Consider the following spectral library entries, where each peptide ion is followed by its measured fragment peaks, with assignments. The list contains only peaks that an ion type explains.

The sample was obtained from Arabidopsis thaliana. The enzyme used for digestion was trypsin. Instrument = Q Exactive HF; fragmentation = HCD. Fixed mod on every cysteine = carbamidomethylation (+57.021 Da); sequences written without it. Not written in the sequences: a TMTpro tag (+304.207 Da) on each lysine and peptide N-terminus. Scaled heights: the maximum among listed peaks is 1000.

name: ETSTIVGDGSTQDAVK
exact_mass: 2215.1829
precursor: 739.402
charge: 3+
MZ,RA,annotation
101.071,45,immonium Q
145.061,55,int(GS)
230.114,57,int(TQ)
244.093,69,int(QD)
305.214,81,intact tag
315.130,41,int(QDA)
345.141,52,int(TQD)
423.753,54,y5-H2O++
434.257,139,b1
451.319,1000,y1
535.305,87,b2
550.388,438,y2
604.325,51,b3-H2O
621.425,296,y3
622.337,120,b3
695.389,67,a4
705.373,314,b4-H2O
723.383,634,b4
736.452,307,y4
808.473,113,a5
818.457,173,b5-H2O
836.467,587,b5
847.485,57,y5-NH3
864.512,76,y5
935.535,382,b6
965.556,44,y6
992.557,107,b7
$$$$
Est. probability: 99%

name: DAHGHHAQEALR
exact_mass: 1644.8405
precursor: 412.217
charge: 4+
MZ,RA,annotation
101.071,60,immonium Q
110.072,1000,immonium H
112.087,27,immonium R-NH3
158.092,51,y1-NH3
167.093,61,int(HG-CO)
175.119,254,y1
181.109,34,int(AH-CO)
195.088,63,int(HG)
209.103,54,int(AH)
271.177,48,y2-NH3
288.203,571,y2
305.214,66,intact tag
359.240,68,y3
420.241,208,b1
488.281,71,y4
491.279,85,b2
599.314,58,y5-NH3
616.341,89,y5
628.337,33,b3
685.358,58,b4
687.378,110,y6
824.436,52,y7
$$$$
Est. probability: 99%

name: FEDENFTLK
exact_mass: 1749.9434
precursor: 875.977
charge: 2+
MZ,RA,annotation
120.081,109,immonium F
305.214,464,intact tag
424.287,261,a1
451.319,1000,y1
452.283,519,b1
564.403,472,y2
581.325,299,b2
665.451,488,y3
696.351,742,b3
797.397,106,a4
812.519,240,y4
825.393,360,b4
911.441,115,a5
926.561,210,y5
939.436,579,b5
1055.603,209,y6
1058.509,228,a6
1086.503,403,b6
1169.541,210,b7-H2O
1187.551,309,b7
1282.625,108,b8-H2O
1299.673,96,y8
1300.639,158,b8
$$$$
Est. probability: 99%

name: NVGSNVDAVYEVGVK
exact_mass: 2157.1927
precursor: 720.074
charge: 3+
MZ,RA,annotation
102.056,116,immonium E
136.076,424,immonium Y
305.214,397,intact tag
419.257,184,b1
451.320,1000,y1
518.327,191,b2
550.389,191,y2
575.348,177,b3
607.411,526,y3
662.379,127,b4
706.478,185,y4
776.422,338,b5
990.517,173,b7
1061.554,246,b8
$$$$
Est. probability: 99%

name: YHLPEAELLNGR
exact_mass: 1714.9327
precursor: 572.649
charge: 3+
MZ,RA,annotation
110.072,944,immonium H
136.076,269,immonium Y
175.119,227,y1
303.172,220,b2++
305.214,493,intact tag
440.283,207,a1
468.278,1000,b1
577.341,258,a2
605.335,529,b2
772.431,406,y7
901.474,257,y8
998.526,437,y9
$$$$
Est. probability: 99%